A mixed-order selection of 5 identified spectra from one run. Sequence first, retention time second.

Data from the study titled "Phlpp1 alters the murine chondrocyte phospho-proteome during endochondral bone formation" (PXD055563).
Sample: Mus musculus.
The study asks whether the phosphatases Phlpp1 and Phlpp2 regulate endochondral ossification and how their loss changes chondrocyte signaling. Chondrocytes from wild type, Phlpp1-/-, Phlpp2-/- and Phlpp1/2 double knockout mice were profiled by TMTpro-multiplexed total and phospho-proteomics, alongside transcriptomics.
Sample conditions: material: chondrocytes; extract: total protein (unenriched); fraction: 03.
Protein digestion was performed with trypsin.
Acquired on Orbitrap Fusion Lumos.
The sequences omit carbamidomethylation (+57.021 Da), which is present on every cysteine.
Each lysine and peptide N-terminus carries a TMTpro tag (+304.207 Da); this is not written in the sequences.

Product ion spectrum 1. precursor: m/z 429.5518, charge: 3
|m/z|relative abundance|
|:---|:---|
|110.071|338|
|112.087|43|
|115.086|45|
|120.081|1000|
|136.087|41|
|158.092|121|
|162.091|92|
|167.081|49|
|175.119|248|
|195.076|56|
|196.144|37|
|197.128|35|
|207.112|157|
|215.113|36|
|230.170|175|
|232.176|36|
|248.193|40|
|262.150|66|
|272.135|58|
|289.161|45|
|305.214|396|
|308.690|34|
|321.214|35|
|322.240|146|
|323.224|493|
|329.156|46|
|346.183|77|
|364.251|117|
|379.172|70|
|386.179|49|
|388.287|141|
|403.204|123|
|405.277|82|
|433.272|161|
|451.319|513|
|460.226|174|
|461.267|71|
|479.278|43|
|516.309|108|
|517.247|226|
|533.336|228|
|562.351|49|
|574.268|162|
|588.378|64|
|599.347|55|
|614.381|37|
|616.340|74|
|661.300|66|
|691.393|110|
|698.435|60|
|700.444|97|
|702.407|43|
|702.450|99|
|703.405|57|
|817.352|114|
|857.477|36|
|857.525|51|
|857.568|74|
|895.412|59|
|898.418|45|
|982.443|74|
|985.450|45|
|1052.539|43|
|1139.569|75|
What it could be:
  FSSSGGGGGGGR - almost certain, 99%
Ion assignments: 112.087 = imm R-NH3; 120.081 = imm F; 158.092 = y1-NH3; 175.119 = y1; 215.113 = y2-NH3; 272.135 = y3-NH3; 289.161 = y3; 305.214 = cleaved tag; 329.156 = y4-NH3; 346.183 = y4; 386.179 = y5-NH3; 403.204 = y5; 460.226 = y6; 517.247 = y7; 574.268 = y8; 661.300 = y9; 817.352 = y11-H2O
tR = 19.2 min

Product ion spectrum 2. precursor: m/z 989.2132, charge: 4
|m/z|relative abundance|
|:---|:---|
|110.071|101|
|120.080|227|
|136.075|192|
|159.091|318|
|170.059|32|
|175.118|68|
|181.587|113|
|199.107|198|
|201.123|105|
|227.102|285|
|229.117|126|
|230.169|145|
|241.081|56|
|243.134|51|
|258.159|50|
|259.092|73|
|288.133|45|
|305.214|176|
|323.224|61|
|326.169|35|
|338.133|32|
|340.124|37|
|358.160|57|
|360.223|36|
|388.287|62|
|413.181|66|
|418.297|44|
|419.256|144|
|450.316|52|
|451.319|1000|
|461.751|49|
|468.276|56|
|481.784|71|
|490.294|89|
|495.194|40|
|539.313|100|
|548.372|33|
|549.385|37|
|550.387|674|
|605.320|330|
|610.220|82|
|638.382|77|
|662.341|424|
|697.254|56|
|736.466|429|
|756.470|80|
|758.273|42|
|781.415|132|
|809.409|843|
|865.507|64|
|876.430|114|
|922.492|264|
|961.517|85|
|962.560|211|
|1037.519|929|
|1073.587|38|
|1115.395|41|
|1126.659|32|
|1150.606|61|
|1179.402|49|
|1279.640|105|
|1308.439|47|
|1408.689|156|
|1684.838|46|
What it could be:
  NADGFIDLEEYIGDM[Oxidation]YSHDGNADEPEWVK - almost certain, 99%
Ion assignments: 110.071 = imm H; 120.080 = imm F; 136.075 = imm Y; 159.091 = imm W; 199.107 = int. EP-CO; 201.123 = int. ID-CO; 227.102 = int. EP; 229.117 = int. ID; 241.081 = int. EE-H2O; 243.134 = int. LE; 259.092 = int. EE; 305.214 = cleaved tag; 340.124 = int. SHD; 358.160 = int. DLE; 360.223 = y3-NH3++; 413.181 = int. PEW; 419.256 = b1; 451.319 = y1; 481.784 = y5++; 490.294 = b2; 550.387 = y2; 605.320 = b3; 662.341 = b4; 736.466 = y3; 781.415 = a5; 809.409 = b5; 865.507 = y4; 922.492 = b6; 962.560 = y5; 1037.519 = b7; 1073.587 = y6-H2O; 1150.606 = b8; 1279.640 = b9; 1408.689 = b10; 1684.838 = b12
tR = 115.8 min

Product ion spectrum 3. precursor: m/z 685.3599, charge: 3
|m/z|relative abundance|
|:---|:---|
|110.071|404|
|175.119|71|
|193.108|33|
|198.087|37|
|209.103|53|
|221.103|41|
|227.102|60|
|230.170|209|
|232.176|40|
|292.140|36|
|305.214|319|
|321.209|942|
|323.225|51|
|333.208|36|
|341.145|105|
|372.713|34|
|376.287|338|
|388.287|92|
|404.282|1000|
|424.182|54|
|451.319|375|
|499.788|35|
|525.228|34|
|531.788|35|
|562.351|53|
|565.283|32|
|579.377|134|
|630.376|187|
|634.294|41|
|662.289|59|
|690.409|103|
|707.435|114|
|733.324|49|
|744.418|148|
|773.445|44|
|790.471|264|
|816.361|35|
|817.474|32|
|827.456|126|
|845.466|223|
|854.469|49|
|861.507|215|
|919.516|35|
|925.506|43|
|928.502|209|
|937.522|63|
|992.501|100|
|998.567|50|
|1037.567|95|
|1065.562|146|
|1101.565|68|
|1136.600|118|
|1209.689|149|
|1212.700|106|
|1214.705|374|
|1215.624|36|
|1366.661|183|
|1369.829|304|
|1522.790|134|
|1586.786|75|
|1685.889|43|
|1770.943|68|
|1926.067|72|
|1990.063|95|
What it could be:
  VPENTM[Oxidation]HAM[Oxidation]QQK - almost certain, 99%
Ion assignments: 110.071 = imm H; 305.214 = cleaved tag; 341.145 = int. PEN; 376.287 = a1; 404.282 = b1; 451.319 = y1; 499.788 = y6-CH4SO++; 531.788 = y6++; 562.351 = y2-NH3; 565.283 = b7++; 579.377 = y2; 630.376 = b3; 690.409 = y3-NH3; 707.435 = y3; 744.418 = b4; 790.471 = y4-CH4SO; 817.474 = a5; 827.456 = b5-H2O; 845.466 = b5; 854.469 = y4; 861.507 = y5-CH4SO; 925.506 = y5; 928.502 = b6-CH4SO; 992.501 = b6; 998.567 = y6-CH4SO; 1065.562 = b7-CH4SO; 1136.600 = b8-CH4SO; 1586.786 = y11-CH4SO
tR = 38.1 min

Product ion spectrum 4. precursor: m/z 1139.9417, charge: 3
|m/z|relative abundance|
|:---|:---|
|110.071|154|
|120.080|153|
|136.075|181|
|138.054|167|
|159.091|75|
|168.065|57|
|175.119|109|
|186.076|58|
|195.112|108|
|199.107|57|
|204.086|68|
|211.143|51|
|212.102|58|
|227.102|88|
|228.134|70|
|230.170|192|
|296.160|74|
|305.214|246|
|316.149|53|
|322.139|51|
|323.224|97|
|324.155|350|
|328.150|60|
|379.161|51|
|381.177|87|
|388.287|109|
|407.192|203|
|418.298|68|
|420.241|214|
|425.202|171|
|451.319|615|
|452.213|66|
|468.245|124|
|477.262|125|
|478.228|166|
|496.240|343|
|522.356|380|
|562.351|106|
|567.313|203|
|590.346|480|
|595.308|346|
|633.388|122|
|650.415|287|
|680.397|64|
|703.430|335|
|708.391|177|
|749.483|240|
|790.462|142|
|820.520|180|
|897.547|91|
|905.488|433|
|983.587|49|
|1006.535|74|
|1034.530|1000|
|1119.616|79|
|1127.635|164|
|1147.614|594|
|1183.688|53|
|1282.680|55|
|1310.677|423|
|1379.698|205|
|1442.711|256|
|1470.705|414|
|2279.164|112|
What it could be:
  DGILSDEIYCPPETAVLLGSYAVQAK - almost certain, 99%
Ion assignments: 136.075 = imm Y; 195.112 = int. PP; 199.107 = int. PE-CO; 227.102 = int. PE; 228.134 = int. VQ; 305.214 = cleaved tag; 316.149 = int. LSD; 322.139 = int. SYA; 324.155 = int. PPE; 328.150 = int. PET; 379.161 = int. GSYA; 420.241 = b1; 425.202 = int. PPET; 451.319 = y1; 477.262 = b2; 496.240 = int. PPETA; 522.356 = y2; 562.351 = a3; 590.346 = b3; 595.308 = int. PPETAV; 633.388 = y3-NH3; 650.415 = y3; 703.430 = b4; 749.483 = y4; 790.462 = b5; 820.520 = y5; 905.488 = b6; 983.587 = y6; 1006.535 = a7; 1034.530 = b7; 1119.616 = a8; 1127.635 = y8; 1147.614 = b8; 1282.680 = a9; 1310.677 = b9; 1442.711 = a10; 1470.705 = b10
tR = 121.5 min

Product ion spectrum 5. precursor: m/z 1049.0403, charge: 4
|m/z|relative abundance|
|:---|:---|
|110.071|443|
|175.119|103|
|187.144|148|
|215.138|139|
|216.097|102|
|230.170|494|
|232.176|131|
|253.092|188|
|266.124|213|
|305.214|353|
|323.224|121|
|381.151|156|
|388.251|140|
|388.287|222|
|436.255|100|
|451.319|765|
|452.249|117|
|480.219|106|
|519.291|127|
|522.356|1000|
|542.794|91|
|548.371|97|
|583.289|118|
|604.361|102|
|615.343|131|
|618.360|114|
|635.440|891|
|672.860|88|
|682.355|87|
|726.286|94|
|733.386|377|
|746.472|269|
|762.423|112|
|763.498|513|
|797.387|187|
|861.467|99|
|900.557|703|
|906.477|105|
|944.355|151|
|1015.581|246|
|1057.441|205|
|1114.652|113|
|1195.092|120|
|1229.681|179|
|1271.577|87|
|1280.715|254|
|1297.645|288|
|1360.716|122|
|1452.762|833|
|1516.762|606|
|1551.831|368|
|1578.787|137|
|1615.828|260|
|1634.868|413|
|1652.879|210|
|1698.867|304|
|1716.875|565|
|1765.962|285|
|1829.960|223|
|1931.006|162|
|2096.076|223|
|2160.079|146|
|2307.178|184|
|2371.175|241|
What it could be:
  MM[Oxidation]VDKDGDVTITNDGATILSMMDVDHQIAK - highly likely, 85%
  M[Oxidation]MVDKDGDVTITNDGATILSMMDVDHQIAK - less likely, 10%
Ion assignments (top candidate): 110.071 = imm H; 187.144 = int. TI-CO; 215.138 = int. TI; 216.097 = int. TN; 253.092 = int. DH; 266.124 = int. HQ; 305.214 = cleaved tag; 381.151 = int. DHQ; 436.255 = b1; 451.319 = y1; 480.219 = int. VDHQ; 519.291 = b2-CH4SO; 522.356 = y2; 583.289 = b2; 615.343 = b5++; 618.360 = b3-CH4SO; 635.440 = y3; 672.860 = b6++; 682.355 = b3; 733.386 = b4-CH4SO; 746.472 = y4-NH3; 763.498 = y4; 797.387 = b4; 900.557 = y5; 906.477 = b11-H2O++; 1015.581 = y6; 1114.652 = y7; 1195.092 = b17++; 1229.681 = b5; 1280.715 = b6-CH4SO; 1360.716 = y9; 1452.762 = b8-CH4SO; 1516.762 = b8; 1551.831 = b9-CH4SO; 1578.787 = y11; 1615.828 = b9; 1652.879 = b10-CH4SO; 1698.867 = y26++; 1716.875 = b10; 1765.962 = b11-CH4SO; 1829.960 = b11; 1931.006 = b12; 2096.076 = b14-CH4SO; 2160.079 = b14; 2371.175 = b17-H2O
tR = 109.6 min